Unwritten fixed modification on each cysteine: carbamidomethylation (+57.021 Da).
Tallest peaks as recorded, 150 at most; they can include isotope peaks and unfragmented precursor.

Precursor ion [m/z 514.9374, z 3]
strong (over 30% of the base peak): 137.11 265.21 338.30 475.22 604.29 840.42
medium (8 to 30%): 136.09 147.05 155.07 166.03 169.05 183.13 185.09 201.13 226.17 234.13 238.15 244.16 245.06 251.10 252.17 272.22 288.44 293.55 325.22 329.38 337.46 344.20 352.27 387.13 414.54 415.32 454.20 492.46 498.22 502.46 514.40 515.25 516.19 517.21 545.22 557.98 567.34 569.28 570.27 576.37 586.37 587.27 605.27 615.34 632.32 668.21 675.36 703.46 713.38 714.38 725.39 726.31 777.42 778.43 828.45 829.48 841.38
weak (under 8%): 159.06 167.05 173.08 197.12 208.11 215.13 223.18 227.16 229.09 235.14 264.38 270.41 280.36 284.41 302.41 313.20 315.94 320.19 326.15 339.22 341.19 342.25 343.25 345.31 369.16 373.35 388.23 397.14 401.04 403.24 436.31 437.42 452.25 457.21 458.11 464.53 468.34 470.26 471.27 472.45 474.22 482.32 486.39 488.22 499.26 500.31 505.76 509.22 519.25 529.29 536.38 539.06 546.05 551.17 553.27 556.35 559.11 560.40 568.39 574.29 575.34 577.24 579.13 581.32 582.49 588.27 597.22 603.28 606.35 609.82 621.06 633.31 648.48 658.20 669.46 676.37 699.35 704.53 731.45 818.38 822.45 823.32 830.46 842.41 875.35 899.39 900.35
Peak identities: 137.11 = y1-H2O, 155.07 = y1, 226.17 = y2, 238.15 = b4(2+), 325.22 = y3, 352.27 = b6(2+), 454.20 = y4, 475.22 = b4, 545.22 = b10(2+), 569.28 = y5, 570.27 = y5 M+1, 604.29 = b5, 605.27 = b5 M+1, 668.21 = y6, 675.36 = a6, 703.46 = b6, 704.53 = b6 M+1, 725.39 = y7, 726.31 = y7 M+1, 818.38 = b7, 840.42 = y8, 841.38 = y8 M+1, 875.35 = b8
Peptide call: R(+10)K(+8)GDEVDGVDEVAK(+8)
Estimated confidence: 99%
Other contenders: -
Error: +0.5 ppm | Intensity explained: 28% | Cleavages seen: 10 of 13 | Protein's organism: Homo sapiens | Stretches of unproven order: R1-D4

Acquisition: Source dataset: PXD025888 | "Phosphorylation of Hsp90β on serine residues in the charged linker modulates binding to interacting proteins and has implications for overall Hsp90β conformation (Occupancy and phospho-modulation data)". Derived from Homo sapiens. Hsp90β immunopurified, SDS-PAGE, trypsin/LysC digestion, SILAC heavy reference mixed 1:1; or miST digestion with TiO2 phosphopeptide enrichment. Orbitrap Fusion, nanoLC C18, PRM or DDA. The instrument was Orbitrap Fusion. Fragment tolerance: 0.5 m/z.